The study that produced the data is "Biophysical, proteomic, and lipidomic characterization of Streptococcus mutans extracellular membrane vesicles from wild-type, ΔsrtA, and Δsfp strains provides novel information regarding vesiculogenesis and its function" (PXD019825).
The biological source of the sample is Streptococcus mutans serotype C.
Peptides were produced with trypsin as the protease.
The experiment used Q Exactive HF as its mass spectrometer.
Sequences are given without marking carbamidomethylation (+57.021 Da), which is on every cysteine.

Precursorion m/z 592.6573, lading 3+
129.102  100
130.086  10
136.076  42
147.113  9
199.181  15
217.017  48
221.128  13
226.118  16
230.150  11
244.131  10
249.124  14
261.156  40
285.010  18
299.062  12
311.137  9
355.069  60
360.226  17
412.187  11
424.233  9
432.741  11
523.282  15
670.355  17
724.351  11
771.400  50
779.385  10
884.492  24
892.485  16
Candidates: {"KYTKEEILTFYVNK": 0.99}
Modified residues: none
Chemical formula: C84H130N18O24
Calculated monoisotopic mass: 1774.9505 Da
Mass error: -0.3 ppm
Cleavages seen: 8 of 13
Species: Streptococcus mutans
Observed mass: 1774.950 Da
Order not fixed by the main ion series: K1-E6
Peak annotations:
y1-H2O	129.102
y6	771.400
imm(Y)	136.076
y2	261.156
y7	884.492
y5	670.355
y3	360.226
b7	892.485
y4	523.282
internal TF	249.124
internal TF-CO	221.128
internal TK	230.150
internal TFY	412.187
b6	779.385
y2-NH3	244.131
y1-NH3	130.086
y1	147.113
internal FY	311.137